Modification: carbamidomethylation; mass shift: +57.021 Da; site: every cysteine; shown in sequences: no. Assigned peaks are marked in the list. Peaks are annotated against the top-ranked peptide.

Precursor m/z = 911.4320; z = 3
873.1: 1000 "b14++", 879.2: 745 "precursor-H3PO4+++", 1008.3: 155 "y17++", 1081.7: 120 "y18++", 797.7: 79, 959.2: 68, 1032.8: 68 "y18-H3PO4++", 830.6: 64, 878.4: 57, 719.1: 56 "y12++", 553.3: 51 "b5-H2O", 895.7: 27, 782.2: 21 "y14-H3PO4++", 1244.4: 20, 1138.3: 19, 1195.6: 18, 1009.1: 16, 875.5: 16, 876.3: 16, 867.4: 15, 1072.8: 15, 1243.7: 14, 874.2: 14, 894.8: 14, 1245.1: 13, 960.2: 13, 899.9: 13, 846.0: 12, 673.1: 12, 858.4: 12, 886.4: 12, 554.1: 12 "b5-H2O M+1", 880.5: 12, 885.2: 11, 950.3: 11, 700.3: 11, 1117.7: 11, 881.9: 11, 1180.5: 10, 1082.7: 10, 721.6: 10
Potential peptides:
* EDVNIFPEKGS[Phospho]YRELSEIAEQAK (0.95)
Calculated monoisotopic mass: 2731.2742 Da
Error: -0.0 ppm
Backbone bonds with an ion: 4 of 22
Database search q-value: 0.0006

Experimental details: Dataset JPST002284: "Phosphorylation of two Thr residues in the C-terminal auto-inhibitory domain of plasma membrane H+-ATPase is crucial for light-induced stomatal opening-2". Species: Arabidopsis thaliana. Sample conditions: material: guard cell protoplasts; extract: phosphopeptide enrichment (HAMMOC titania). The enzyme used for digestion was trypsin. For these measurements the instrument was LTQ Orbitrap. MS2 resolution: low (0.5 m/z tolerance).